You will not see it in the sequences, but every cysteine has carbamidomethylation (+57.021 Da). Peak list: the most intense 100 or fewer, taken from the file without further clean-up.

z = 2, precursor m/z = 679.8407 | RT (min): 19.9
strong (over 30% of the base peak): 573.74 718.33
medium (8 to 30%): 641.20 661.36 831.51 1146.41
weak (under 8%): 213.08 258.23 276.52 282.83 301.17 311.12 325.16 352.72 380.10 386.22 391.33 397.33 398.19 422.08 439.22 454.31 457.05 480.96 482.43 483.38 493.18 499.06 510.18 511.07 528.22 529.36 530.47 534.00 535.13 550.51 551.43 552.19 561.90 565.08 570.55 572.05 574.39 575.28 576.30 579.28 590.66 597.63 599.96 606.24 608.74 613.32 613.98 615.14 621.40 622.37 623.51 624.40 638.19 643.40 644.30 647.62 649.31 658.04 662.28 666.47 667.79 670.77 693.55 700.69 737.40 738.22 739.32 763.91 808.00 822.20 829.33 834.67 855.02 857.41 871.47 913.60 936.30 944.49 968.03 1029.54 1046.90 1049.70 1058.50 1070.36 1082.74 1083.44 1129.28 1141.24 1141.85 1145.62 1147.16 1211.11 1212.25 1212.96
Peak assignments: y8 (936.30), y10 (1146.41), y10^2 (573.74), y11^2 (623.51), p-18^2 (670.77)
Candidates, best first:
1) IVPINEAACDEK: 0.90
PTMs: only the fixed ones
Molecular formula: C57H95N15O21S
Precursor mass error: +8.9 ppm
Explained intensity: 41%
Bonds covered: 3 of 11
Measured neutral mass: 1357.667 Da

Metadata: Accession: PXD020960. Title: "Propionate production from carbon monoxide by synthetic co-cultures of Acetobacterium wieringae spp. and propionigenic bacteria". Species in the dataset: Acetobacterium wieringae and Anaerotignum neopropionicum DSM 3847. Recorded for this sample: strain: Acetobacterium wieringae strain JM + Anaerotignum neopropionicum DSM 3847; material: cell pellet; treatment: carbon monoxide with 20 mM acetate; medium: basal medium with 1 mM formate, 0.1 g/L yeast extract, 20 mM acetate, CO/N2/CO2 (50:30:20) headspace; time: day 15; extract: SDS lysate, in-gel trypsin digest; fraction: gel slice 1. Peptides were produced with trypsin as the protease. Mass spectrometer LTQ Orbitrap, fragmentation CID. MS2 resolution: low (0.5 m/z tolerance).